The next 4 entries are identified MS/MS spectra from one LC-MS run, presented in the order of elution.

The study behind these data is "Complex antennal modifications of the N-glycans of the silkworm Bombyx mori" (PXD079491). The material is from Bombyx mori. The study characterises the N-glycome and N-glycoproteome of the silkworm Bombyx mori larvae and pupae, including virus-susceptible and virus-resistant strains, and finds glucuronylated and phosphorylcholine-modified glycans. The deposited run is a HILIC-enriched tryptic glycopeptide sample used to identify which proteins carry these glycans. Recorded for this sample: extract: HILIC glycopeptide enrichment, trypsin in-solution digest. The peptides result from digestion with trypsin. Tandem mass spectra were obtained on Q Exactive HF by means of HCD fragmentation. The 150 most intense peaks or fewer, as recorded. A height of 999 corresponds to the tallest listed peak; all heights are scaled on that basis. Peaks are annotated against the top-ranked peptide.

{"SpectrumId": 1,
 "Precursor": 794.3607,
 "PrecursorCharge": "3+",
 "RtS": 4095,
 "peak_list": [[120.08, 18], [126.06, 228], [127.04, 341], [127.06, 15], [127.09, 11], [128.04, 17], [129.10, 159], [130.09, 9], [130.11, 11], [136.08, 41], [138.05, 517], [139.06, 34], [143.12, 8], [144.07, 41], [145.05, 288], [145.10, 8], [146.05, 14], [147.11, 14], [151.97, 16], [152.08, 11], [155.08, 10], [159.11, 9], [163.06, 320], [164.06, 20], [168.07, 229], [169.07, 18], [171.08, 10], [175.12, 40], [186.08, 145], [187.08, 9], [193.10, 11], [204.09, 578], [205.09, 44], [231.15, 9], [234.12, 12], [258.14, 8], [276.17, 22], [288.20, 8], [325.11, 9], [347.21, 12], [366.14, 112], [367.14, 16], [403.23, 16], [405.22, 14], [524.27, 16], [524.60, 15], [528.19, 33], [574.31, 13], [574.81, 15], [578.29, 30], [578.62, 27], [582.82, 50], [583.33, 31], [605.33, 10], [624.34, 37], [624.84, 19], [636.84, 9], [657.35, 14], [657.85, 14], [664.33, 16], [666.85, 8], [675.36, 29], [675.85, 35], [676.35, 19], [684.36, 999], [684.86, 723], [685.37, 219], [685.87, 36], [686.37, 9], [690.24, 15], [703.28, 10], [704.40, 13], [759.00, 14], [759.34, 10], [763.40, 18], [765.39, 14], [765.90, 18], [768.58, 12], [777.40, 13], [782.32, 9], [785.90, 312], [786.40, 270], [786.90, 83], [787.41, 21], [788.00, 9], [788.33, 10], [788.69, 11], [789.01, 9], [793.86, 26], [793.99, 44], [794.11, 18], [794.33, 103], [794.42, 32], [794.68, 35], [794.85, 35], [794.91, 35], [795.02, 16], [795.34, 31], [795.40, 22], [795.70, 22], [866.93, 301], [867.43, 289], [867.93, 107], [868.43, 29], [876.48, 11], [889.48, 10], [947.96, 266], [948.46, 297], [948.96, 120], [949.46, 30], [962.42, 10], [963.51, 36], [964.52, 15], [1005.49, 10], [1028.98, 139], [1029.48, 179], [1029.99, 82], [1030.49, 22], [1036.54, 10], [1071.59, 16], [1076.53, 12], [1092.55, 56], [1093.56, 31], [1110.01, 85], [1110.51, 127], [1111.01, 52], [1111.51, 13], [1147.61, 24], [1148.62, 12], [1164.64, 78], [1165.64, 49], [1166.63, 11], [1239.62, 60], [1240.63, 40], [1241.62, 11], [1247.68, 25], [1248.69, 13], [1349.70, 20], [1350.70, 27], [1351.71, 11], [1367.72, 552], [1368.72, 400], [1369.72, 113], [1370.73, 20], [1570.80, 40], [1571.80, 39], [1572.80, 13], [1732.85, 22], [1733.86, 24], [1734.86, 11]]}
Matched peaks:
175.12: y(1) +R
347.21: y(3) +AT
276.17: b(2) +KF
405.22: b(3) +E
704.40: b(6) +SLV
138.05: HexNAc fragment
144.07: HexNAc fragment
168.07: HexNAc-2H2O
186.08: HexNAc-H2O
204.09: HexNAc
366.14: HexHexNAc
524.27: Y2+++
528.19: Hex2HexNAc
578.29: Y3+++
582.82: Y0++
684.36: Y1++
785.90: Y2++
866.93: Y3++
947.96: Y4++
1028.98: Y5++
1164.64: Y0
1367.72: Y1
1570.80: Y2
1732.85: Y3
120.08: imm(F)
139.06: HexNAc fragment isotope
169.07: HexNAc-2H2O isotope
187.08: HexNAc-H2O isotope
205.09: HexNAc isotope
367.14: HexHexNAc isotope
524.60: Y2+++ isotope
578.62: Y3+++ isotope
583.33: Y0++ isotope
684.86: Y1++ isotope
685.37: Y1++ 2nd isotope
685.87: Y1++ 3rd isotope
786.40: Y2++ isotope
786.90: Y2++ 2nd isotope
787.41: Y2++ 3rd isotope
867.43: Y3++ isotope
867.93: Y3++ 2nd isotope
868.43: Y3++ 3rd isotope
948.46: Y4++ isotope
948.96: Y4++ 2nd isotope
949.46: Y4++ 3rd isotope
1029.48: Y5++ isotope
1029.99: Y5++ 2nd isotope
1030.49: Y5++ 3rd isotope
1165.64: Y0 isotope
1368.72: Y1 isotope
1369.72: Y1 2nd isotope
1370.73: Y1 3rd isotope
1571.80: Y2 isotope
1572.80: Y2 2nd isotope
1733.86: Y3 isotope
1734.86: Y3 2nd isotope
Putative IDs:
1) KFESLVN[Glycan:HexNAc2Hex5]ATR, 90%

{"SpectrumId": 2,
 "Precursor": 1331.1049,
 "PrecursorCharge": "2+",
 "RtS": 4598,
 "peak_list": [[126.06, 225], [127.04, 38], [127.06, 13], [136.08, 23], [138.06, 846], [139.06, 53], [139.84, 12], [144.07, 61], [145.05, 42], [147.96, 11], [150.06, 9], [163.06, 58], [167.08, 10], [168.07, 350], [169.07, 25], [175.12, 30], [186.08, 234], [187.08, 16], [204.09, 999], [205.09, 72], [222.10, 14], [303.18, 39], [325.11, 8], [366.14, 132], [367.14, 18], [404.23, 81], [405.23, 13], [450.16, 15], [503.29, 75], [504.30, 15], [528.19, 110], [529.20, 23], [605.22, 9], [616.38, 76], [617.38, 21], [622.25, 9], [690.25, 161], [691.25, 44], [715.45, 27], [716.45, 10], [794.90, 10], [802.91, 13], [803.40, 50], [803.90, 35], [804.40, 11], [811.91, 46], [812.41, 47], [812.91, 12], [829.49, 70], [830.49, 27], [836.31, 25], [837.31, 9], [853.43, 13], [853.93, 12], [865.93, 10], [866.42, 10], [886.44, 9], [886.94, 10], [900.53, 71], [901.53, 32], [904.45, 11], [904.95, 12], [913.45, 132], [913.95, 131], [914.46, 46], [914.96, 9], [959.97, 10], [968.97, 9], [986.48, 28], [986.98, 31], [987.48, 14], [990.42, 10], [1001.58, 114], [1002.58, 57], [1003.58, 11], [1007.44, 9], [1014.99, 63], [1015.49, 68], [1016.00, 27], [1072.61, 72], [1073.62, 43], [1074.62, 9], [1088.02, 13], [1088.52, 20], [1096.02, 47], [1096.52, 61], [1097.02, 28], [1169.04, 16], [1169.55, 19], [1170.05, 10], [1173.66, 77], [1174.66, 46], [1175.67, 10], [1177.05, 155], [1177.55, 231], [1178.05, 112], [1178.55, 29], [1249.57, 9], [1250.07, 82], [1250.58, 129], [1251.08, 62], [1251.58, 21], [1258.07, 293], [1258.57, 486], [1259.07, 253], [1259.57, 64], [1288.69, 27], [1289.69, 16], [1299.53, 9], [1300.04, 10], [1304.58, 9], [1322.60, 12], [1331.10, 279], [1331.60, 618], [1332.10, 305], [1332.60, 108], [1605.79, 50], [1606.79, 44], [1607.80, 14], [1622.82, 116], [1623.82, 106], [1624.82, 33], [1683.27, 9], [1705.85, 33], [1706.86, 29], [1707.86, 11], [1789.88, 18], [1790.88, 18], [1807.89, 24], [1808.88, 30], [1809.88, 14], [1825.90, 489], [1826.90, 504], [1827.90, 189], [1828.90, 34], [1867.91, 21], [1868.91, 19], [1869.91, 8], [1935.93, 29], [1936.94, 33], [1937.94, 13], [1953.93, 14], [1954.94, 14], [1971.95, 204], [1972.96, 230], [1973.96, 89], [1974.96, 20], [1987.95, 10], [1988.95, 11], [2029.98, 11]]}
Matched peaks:
175.12: y(1) +R
303.18: y(3) +GA
404.23: y(4) +T
503.29: y(5) +V
616.38: y(6) +I
715.45: y(7) +V
829.49: y(8) +N
900.53: y(9) +A
1001.58: y(10) +T
1072.61: y(11) +A
1173.66: y(12) +T
1288.69: y(13) +D
450.16: b(4)
990.42: b(10)-NH3
138.06: HexNAc fragment
144.07: HexNAc fragment
168.07: HexNAc-2H2O
186.08: HexNAc-H2O
204.09: HexNAc
366.14: HexHexNAc
528.19: Hex2HexNAc
811.91: Y0++
913.45: Y1++
986.48: Y1+Fuc++
1014.99: Y2++
1088.02: Y2+Fuc++
1096.02: Y3++
1177.05: Y4++
1258.07: Y5++
1622.82: Y0
1825.90: Y1
1971.95: Y1+Fuc
1331.10: parent++
136.08: imm(Y)
139.06: HexNAc fragment isotope
169.07: HexNAc-2H2O isotope
187.08: HexNAc-H2O isotope
205.09: HexNAc isotope
367.14: HexHexNAc isotope
405.23: y(4) isotope
504.30: y(5) isotope
529.20: Hex2HexNAc isotope
617.38: y(6) isotope
716.45: y(7) isotope
812.41: Y0++ isotope
812.91: Y0++ 2nd isotope
830.49: y(8) isotope
901.53: y(9) isotope
913.95: Y1++ isotope
914.46: Y1++ 2nd isotope
914.96: Y1++ 3rd isotope
986.98: Y1+Fuc++ isotope
987.48: Y1+Fuc++ 2nd isotope
1002.58: y(10) isotope
1003.58: y(10) 2nd isotope
1015.49: Y2++ isotope
1016.00: Y2++ 2nd isotope
1073.62: y(11) isotope
1074.62: y(11) 2nd isotope
1088.52: Y2+Fuc++ isotope
1096.52: Y3++ isotope
1097.02: Y3++ 2nd isotope
1174.66: y(12) isotope
1175.67: y(12) 2nd isotope
1177.55: Y4++ isotope
1178.05: Y4++ 2nd isotope
1178.55: Y4++ 3rd isotope
1258.57: Y5++ isotope
1259.07: Y5++ 2nd isotope
1259.57: Y5++ 3rd isotope
1289.69: y(13) isotope
1331.60: parent++ isotope
1332.10: parent++ 2nd isotope
1332.60: parent++ 3rd isotope
1623.82: Y0 isotope
1624.82: Y0 2nd isotope
1826.90: Y1 isotope
1827.90: Y1 2nd isotope
1828.90: Y1 3rd isotope
1972.96: Y1+Fuc isotope
1973.96: Y1+Fuc 2nd isotope
1974.96: Y1+Fuc 3rd isotope
Putative IDs:
1) YGN[Glycan:HexNAc2Hex3Fuc1]DTATANVIVTGAR, 90%

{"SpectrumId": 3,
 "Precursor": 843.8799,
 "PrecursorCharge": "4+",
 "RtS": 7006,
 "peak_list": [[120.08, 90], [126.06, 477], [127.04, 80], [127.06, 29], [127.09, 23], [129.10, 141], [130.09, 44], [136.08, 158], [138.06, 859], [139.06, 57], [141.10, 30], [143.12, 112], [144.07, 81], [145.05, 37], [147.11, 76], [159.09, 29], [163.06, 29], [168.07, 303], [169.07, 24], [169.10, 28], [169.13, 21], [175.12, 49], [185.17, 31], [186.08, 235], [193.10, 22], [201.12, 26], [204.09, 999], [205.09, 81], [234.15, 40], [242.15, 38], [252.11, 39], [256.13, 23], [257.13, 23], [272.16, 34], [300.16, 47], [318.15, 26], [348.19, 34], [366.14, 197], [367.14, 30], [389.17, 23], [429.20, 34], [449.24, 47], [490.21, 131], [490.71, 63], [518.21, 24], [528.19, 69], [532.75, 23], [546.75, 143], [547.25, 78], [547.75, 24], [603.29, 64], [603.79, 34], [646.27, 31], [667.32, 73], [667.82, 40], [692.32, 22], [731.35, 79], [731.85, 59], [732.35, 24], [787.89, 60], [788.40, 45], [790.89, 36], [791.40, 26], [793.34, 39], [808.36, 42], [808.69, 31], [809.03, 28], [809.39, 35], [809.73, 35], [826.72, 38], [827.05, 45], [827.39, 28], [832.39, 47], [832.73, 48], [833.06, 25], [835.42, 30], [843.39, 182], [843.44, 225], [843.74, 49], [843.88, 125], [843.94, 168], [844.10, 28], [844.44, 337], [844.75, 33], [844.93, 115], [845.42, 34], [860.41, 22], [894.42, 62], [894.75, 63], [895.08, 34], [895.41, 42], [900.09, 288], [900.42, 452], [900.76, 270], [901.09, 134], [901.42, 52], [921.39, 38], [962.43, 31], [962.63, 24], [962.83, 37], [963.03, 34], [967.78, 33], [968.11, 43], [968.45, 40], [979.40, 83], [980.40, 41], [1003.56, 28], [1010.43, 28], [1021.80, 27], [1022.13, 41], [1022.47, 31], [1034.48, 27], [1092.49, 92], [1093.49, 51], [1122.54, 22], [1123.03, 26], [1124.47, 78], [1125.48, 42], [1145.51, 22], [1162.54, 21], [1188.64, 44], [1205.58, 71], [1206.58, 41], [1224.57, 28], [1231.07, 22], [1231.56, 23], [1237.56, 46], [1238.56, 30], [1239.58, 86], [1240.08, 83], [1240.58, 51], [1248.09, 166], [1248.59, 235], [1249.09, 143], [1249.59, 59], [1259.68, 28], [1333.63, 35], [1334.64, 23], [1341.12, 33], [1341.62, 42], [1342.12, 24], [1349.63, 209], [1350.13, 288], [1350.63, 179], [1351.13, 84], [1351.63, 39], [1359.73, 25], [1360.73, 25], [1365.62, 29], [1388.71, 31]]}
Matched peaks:
147.11: y(1) +K
234.15: y(2) +S
348.19: y(3) +N
449.24: y(4) +T
692.32: y(6) +NE
921.39: y(8) +ND
1034.48: y(9) +L
1162.54: y(10) +Q
1122.54: y(19)++
252.11: b(2) +NH
389.17: b(3) +H
518.21: b(4) +E
646.27: b(5) +Q
793.34: b(6) +F
979.40: b(8) +GE
490.21: b(8)++
1092.49: b(9) +L
546.75: b(9)++
1205.58: b(10) +L
603.29: b(10)++
1333.63: b(11) +Q
667.32: b(11)++
731.35: b(12)++ +Q
787.89: b(13)++ +L
129.10: y(1)-H2O
130.09: y(1)-NH3
1145.51: y(10)-NH3
138.06: HexNAc fragment
144.07: HexNAc fragment
168.07: HexNAc-2H2O
186.08: HexNAc-H2O
204.09: HexNAc
366.14: HexHexNAc
528.19: Hex2HexNAc
832.39: Y0+++
900.09: Y1+++
967.78: Y2+++
1021.80: Y3+++
1248.09: Y0++
1349.63: Y1++
242.15: internal-LQ
257.13: internal-QQ
300.16: internal-GEL
120.08: imm(F)
139.06: HexNAc fragment isotope
169.07: HexNAc-2H2O isotope
205.09: HexNAc isotope
367.14: HexHexNAc isotope
490.71: b(8)++ isotope
547.25: b(9)++ isotope
547.75: b(9)++ 2nd isotope
603.79: b(10)++ isotope
667.82: b(11)++ isotope
731.85: b(12)++ isotope
732.35: b(12)++ 2nd isotope
788.40: b(13)++ isotope
832.73: Y0+++ isotope
833.06: Y0+++ 2nd isotope
900.42: Y1+++ isotope
900.76: Y1+++ 2nd isotope
901.09: Y1+++ 3rd isotope
968.11: Y2+++ isotope
968.45: Y2+++ 2nd isotope
980.40: b(8) isotope
1022.13: Y3+++ isotope
1022.47: Y3+++ 2nd isotope
1093.49: b(9) isotope
1123.03: y(19)++ isotope
1206.58: b(10) isotope
1248.59: Y0++ isotope
1249.09: Y0++ 2nd isotope
1249.59: Y0++ 3rd isotope
1334.64: b(11) isotope
1350.13: Y1++ isotope
1350.63: Y1++ 2nd isotope
1351.13: Y1++ 3rd isotope
Putative IDs:
1) NHHEQFGELLQQLNDNETNSK carrying about 876 Da of N-glycan of unsettled composition, taking the precursor as the M+1 isotope peak, 90%

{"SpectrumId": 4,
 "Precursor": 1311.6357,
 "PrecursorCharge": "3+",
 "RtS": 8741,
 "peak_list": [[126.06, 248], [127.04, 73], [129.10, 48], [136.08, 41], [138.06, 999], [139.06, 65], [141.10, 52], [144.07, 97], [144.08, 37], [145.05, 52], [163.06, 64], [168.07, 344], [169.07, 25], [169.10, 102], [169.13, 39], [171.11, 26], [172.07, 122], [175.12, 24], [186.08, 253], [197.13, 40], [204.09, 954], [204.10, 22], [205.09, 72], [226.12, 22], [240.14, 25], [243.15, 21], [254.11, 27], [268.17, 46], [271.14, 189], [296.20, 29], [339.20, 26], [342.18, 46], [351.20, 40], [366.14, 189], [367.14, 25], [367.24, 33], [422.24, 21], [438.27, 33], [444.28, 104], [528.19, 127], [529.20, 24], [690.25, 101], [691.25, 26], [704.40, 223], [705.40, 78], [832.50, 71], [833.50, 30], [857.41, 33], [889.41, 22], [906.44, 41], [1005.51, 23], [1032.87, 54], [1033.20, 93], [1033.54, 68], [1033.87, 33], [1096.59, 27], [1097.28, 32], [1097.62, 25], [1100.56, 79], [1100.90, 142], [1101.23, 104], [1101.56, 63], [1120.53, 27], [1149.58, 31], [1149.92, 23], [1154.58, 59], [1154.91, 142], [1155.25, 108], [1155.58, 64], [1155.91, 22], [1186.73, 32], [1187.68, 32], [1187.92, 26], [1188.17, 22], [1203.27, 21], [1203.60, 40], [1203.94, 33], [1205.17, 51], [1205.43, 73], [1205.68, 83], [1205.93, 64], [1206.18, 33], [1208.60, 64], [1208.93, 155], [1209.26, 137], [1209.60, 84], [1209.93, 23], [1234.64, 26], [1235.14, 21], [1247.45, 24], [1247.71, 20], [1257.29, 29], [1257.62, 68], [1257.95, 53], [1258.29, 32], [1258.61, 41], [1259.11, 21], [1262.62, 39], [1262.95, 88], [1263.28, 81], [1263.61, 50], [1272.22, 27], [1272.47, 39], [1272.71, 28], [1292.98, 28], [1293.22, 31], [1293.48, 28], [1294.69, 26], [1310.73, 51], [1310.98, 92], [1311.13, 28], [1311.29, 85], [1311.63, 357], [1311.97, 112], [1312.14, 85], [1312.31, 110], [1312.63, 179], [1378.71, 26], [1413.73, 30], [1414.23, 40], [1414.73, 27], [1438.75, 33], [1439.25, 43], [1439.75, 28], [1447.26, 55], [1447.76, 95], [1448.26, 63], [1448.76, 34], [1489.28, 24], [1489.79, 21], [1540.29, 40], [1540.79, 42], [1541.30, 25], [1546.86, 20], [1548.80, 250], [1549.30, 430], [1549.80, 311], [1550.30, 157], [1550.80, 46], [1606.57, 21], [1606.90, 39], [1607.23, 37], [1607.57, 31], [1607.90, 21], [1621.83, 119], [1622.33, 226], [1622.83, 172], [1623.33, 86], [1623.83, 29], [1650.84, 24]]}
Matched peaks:
444.28: y(4)
704.40: y(6) +PY
832.50: y(7) +K
1186.73: y(10) +QLL
1546.86: y(14)
172.07: b(2) +NG
271.14: b(3) +V
342.18: b(4) +A
906.44: b(9)
1005.51: b(10) +V
1120.53: b(11) +D
129.10: y(1)-H2O
254.11: b(3)-NH3
889.41: b(9)-NH3
144.08: a(2)
243.15: a(3)
138.06: HexNAc fragment
144.07: HexNAc fragment
168.07: HexNAc-2H2O
186.08: HexNAc-H2O
204.09: HexNAc
366.14: HexHexNAc
528.19: Hex2HexNAc
1032.87: Y1+++
1100.56: Y2+++
1154.58: Y3+++
1208.60: Y4+++
1262.62: Y5+++
1447.26: Y0++
1548.80: Y1++
1621.83: Y1+Fuc++
1311.29: parent+++
171.11: internal-VA
136.08: imm(Y)
139.06: HexNAc fragment isotope
169.07: HexNAc-2H2O isotope
205.09: HexNAc isotope
367.14: HexHexNAc isotope
529.20: Hex2HexNAc isotope
705.40: y(6) isotope
833.50: y(7) isotope
1033.20: Y1+++ isotope
1033.54: Y1+++ 2nd isotope
1033.87: Y1+++ 3rd isotope
1100.90: Y2+++ isotope
1101.23: Y2+++ 2nd isotope
1101.56: Y2+++ 3rd isotope
1154.91: Y3+++ isotope
1155.25: Y3+++ 2nd isotope
1155.58: Y3+++ 3rd isotope
1208.93: Y4+++ isotope
1209.26: Y4+++ 2nd isotope
1209.60: Y4+++ 3rd isotope
1262.95: Y5+++ isotope
1263.28: Y5+++ 2nd isotope
1263.61: Y5+++ 3rd isotope
1311.63: parent+++ isotope
1311.97: parent+++ 2nd isotope
1312.31: parent+++ 3rd isotope
1447.76: Y0++ isotope
1448.26: Y0++ 2nd isotope
1448.76: Y0++ 3rd isotope
1549.30: Y1++ isotope
1549.80: Y1++ 2nd isotope
1550.30: Y1++ 3rd isotope
1622.33: Y1+Fuc++ isotope
1622.83: Y1+Fuc++ 2nd isotope
1623.33: Y1+Fuc++ 3rd isotope
Putative IDs:
1) NGVASSLNYVDLN[Glycan:HexNAc2Hex3Fuc1]GTSDQLLKPYPSLK with an M+1 precursor, 90%